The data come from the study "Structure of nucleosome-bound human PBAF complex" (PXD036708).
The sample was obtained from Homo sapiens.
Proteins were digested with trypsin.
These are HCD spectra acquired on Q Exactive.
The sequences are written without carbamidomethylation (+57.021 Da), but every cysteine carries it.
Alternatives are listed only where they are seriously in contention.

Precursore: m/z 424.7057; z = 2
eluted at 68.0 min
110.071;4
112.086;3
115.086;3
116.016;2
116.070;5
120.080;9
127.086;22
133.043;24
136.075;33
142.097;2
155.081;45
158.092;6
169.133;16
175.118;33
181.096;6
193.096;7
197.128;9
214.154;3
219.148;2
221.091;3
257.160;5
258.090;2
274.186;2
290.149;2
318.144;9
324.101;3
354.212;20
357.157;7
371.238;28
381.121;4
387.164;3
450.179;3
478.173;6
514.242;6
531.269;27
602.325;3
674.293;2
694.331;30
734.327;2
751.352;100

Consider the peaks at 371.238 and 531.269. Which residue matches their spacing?
The separation is 160.031, consistent with cysteine (C) with carbamidomethylation at residue mass 160.031.

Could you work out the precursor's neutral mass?
Take the m/z, subtract 1.00728, multiply what remains by 2, and you get 847.397 Da.

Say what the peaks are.
112.09  Imm-R-NH3
127.09  a2
133.04  Imm-C(cam)
136.08  Imm-Y
155.08  b2
158.09  y1-NH3
169.13  int. PV-CO
175.12  y1
193.10  int. GY-CO
197.13  int. PV
221.09  int. GY
257.16  y2-NH3
258.09  int. CP
274.19  y2
290.15  a3
318.14  b3
324.10  int. YC
354.21  y3-NH3
357.16  int. CPV
371.24  y3
381.12  int. GYC
450.18  a4
478.17  b4
514.24  y4-NH3
531.27  y4
674.29  b6
694.33  y5
734.33  y6-NH3
751.35  y6

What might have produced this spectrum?
PGYCPVR
Confidence in the match: near certain, 99%

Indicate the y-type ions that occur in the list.
y1, y2, y3, y4, y5 and y6.

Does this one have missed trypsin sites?
None present.

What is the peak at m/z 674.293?
mz=674.293; ion=b6; description=the first 6 residues (PGYCPV), charge 1+

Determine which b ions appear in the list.
b2, b3, b4 and b6.